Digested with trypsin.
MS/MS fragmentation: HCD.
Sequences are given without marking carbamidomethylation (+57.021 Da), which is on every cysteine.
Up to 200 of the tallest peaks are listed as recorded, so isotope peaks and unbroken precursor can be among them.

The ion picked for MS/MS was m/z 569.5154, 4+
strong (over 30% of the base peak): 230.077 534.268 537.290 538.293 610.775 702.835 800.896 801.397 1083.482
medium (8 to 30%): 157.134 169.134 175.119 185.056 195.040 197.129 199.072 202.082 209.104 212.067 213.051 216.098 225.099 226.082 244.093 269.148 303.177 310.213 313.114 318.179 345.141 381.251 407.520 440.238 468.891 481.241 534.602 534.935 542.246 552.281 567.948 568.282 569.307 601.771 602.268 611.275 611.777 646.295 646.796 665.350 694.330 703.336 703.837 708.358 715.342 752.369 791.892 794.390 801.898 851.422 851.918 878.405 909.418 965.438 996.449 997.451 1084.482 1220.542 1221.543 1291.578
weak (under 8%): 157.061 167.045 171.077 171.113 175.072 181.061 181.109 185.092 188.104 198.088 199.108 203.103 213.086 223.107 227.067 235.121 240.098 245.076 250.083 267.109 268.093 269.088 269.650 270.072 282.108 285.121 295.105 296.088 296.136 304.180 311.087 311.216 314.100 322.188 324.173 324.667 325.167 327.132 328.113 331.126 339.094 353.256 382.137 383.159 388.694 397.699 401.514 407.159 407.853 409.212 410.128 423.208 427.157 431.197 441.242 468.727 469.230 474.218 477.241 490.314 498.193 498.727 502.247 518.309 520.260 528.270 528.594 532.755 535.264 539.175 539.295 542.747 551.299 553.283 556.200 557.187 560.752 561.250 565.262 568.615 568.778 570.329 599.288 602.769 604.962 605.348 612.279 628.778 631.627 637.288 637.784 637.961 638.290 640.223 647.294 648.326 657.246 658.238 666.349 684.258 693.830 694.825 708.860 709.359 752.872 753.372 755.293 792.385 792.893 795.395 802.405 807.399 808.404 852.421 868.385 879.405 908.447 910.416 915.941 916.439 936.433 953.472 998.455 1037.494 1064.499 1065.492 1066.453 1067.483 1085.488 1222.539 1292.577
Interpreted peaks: 157.06: internal SS-H2O, 169.13: internal PV-CO, 171.11: internal TP-CO, 175.07: internal SS, 175.12: y1, 181.11: internal AH-CO, 188.10: internal NT-CO, 197.13: internal PV, 198.09: internal NT-H2O, 199.11: internal TP, 202.08: a2, 209.10: internal AH, 212.07: b2-H2O, 213.05: b2-NH3, 216.10: internal NT, 225.10: internal HS, 226.08: internal NE-H2O, 227.07: internal DE-H2O, 230.08: b2, 235.12: internal PH, 244.09: internal NE, 245.08: internal DE, 269.15: y4²⁺, 269.65: y4²⁺ isotope, 296.14: internal AHS, 303.18: y2, 304.18: y2 isotope, 310.21: internal PVL, 311.22: internal PVL isotope, 313.11: b3-H2O, 314.10: b3-NH3, 322.19: internal LAH, 324.67: y5-NH3²⁺, 325.17: y5-NH3²⁺ isotope, 327.13: internal TNE-H2O, 331.13: b3, 345.14: internal TNE, 381.25: internal PVLA, 388.69: y6-H2O²⁺, 397.70: y6²⁺, 407.52: y10³⁺, 407.85: y10³⁺ isotope, 423.21: y3-NH3, 427.16: b4-H2O, 431.20: y11³⁺, 440.24: y3, 441.24: y3 isotope, 468.89: y12³⁺, 469.23: y12³⁺ isotope, 498.73: y8²⁺, 518.31: internal PVLAH, 520.26: y4-NH3, 534.27: y14³⁺, 534.60: y14³⁺ isotope, 534.94: y14³⁺ 2nd isotope, 537.29: y4, 538.29: y4 isotope, 539.30: y4 2nd isotope, 542.25: y9²⁺, 542.75: y9²⁺ isotope, 556.20: b5-H2O, 557.19: b5-NH3, 565.26: p-NH3⁴⁺, 601.77: y10-H2O²⁺, 602.27: y10-NH3²⁺, 602.77: y10-NH3²⁺ isotope, 610.78: y10²⁺, 611.28: y10²⁺ isotope, 611.78: y10²⁺ 2nd isotope, 612.28: y10²⁺ 3rd isotope, 637.29: y11-H2O²⁺, 637.78: y11-H2O²⁺ isotope, 638.29: y11-H2O²⁺ 2nd isotope, 646.30: y11²⁺, 646.80: y11²⁺ isotope, 647.29: y11²⁺ 2nd isotope, 648.33: y5-NH3, 657.25: b6-H2O, 658.24: b6-NH3, 665.35: y5, 666.35: y5 isotope, 693.83: y12-H2O²⁺, 702.84: y12²⁺, 703.34: y12²⁺ isotope, 703.84: y12²⁺ 2nd isotope, 752.37: y13²⁺, 752.87: y13²⁺ isotope, 753.37: y13²⁺ 2nd isotope, 791.89: y14-H2O²⁺, 794.39: y6, 795.40: y6 isotope, 800.90: y14²⁺, 801.40: y14²⁺ isotope, 801.90: y14²⁺ 2nd isotope, 802.41: y14²⁺ 3rd isotope, 851.42: y15²⁺, 851.92: y15²⁺ isotope, 852.42: y15²⁺ 2nd isotope, 909.42: y7, 910.42: y7 isotope, 915.94: y16²⁺, 916.44: y16²⁺ isotope, 996.45: y8, 997.45: y8 isotope, 998.46: y8 2nd isotope, 1037.49: b10-H2O, 1066.45: y9-NH3, 1083.48: y9, 1084.48: y9 isotope, 1085.49: y9 2nd isotope, 1220.54: y10, 1221.54: y10 isotope, 1222.54: y10 2nd isotope, 1291.58: y11, 1292.58: y11 isotope
Best hit: DNTNETPVLAHSSDEQPHQR (prob. 0.99)
Monoisotopic mass: 2274.0261 Da
Mass error: +2.8 ppm
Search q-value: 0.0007
Measured neutral mass: 2274.032 Da
Termini: one end was not made by the enzyme
Stretches of unproven order: D1-N2